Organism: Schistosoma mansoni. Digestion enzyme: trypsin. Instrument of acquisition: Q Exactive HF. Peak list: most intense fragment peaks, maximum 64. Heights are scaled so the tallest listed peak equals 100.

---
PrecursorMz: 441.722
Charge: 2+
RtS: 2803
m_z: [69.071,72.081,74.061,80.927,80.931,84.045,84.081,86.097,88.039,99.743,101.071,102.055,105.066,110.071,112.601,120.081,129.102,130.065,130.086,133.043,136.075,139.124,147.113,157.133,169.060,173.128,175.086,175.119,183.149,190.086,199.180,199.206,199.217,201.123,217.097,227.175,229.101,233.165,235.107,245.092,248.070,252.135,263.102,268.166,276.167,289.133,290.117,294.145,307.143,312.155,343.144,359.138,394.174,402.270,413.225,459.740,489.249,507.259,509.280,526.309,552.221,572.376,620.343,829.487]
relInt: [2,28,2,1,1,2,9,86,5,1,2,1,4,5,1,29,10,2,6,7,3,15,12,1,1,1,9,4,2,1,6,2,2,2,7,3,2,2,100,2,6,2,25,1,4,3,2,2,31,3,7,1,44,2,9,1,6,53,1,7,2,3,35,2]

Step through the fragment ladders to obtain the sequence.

Precursor neutral mass is 881.429 Da (m/z 441.722, charge state 2+).

In the y series, reading runs from the C-terminus and begins at water plus a proton (19.018):
y1 147.113: +128.095 = K
y2 307.143: +160.030 = C(+57.02)
y3 394.174: +87.031 = S
y4 507.259: +113.085 = L/I
y5 620.343: +113.084 = L/I
Spacing between the final y ion and MH+: 262.09 = tentatively D + F, or M + M, order unknown

Together the steps give [gap 262.09]LLSC[+57.0215]K, with each open stretch written as its mass. Leu and Ile weigh the same, so both are written L.

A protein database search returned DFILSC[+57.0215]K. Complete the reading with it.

Gap 262.09 -> DF (262.095)
Calculated mass 881.432 Da; observed 881.429 Da.

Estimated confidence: firm
Identified fragments:
ion	m/z
imm. K-NH3	84.081
imm. L/I	86.097
a(1)	88.039
imm. F	120.081
y(1)-H2O	129.102
y(1)-NH3	130.086
imm. C(cam)	133.043
y(1)	147.113
internal LS-CO	173.128
internal IL-CO	199.180
internal LS	201.123
internal IL	227.175
a(2)	235.107
b(2)-H2O	245.092
internal SC[+57.0215]	248.070
b(2)	263.102
y(2)-H2O	289.133
y(2)-NH3	290.117
y(2)	307.143
y(3)	394.174
y(4)-H2O	489.249
y(4)	507.259
y(5)	620.343